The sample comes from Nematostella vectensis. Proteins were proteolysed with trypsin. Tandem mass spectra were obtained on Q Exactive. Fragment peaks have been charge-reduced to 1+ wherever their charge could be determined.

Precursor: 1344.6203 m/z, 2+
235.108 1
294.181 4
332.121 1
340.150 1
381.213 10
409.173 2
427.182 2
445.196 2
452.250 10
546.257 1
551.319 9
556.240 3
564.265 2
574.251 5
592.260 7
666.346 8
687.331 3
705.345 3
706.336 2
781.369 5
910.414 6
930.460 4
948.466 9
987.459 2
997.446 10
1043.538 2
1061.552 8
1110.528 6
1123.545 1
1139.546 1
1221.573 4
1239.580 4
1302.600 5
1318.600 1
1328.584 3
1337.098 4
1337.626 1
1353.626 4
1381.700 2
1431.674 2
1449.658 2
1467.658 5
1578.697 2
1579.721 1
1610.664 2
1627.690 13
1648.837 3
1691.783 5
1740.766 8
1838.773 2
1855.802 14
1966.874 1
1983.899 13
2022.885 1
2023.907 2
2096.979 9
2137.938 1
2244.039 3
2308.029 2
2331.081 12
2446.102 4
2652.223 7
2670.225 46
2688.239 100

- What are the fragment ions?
  * 235.108 = int(SF)
* 294.181 = y2
* 340.150 = b3-H2O
* 381.213 = y3
* 427.182 = b4-H2O
* 445.196 = b4
* 452.250 = y4
* 551.319 = y5
* 564.265 = a5
* 574.251 = b5-H2O
* 592.260 = b5
* 666.346 = y6
* 687.331 = b6-H2O
* 705.345 = b6
* 781.369 = y7
* 910.414 = y8
* 930.460 = b8-H2O
* 948.466 = b8
* 997.446 = y9
* 1043.538 = b9-H2O
* 1061.552 = b9
* 1110.528 = y10
* 1221.573 = b10
* 1239.580 = y11
* 1318.600 = b11-NH3
* 1353.626 = y12
* 1449.658 = b12
* 1467.658 = y13
* 1578.697 = b13
* 1610.664 = y14-NH3
* 1627.690 = y14
* 1691.783 = b14
* 1740.766 = y15
* 1838.773 = y16-NH3
* 1855.802 = y16
* 1966.874 = y17-NH3
* 1983.899 = y17
* 2022.885 = b17
* 2096.979 = y18
* 2137.938 = b18
* 2244.039 = y19
* 2308.029 = b20
* 2331.081 = y20
* 2446.102 = y21
* 2688.239 = precursor

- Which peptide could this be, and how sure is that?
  {"ELDSFIKDIC[+57.0215]NNELSEDDVASFK": "almost certain"}